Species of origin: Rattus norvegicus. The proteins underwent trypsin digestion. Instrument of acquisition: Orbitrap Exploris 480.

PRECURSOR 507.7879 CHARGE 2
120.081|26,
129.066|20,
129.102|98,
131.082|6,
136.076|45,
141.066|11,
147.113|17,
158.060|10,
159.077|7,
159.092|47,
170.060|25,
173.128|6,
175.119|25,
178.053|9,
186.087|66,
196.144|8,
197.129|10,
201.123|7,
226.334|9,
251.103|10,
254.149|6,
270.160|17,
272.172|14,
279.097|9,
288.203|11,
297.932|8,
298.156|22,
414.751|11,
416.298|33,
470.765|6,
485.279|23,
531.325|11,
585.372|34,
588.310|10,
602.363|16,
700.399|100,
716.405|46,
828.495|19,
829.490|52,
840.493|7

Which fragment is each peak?
ion	m/z
y1	175.12
y2	272.17
y5	585.37
y6	700.40
y7	828.50
y7++	414.75
b2-NH3	298.16
imm W	159.09

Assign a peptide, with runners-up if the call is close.
1. WKDSLIPR | almost certain

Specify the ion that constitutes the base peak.
The peak at m/z 700.399 comes from y6, that is, the last 6 residues (DSLIPR), charge 1+.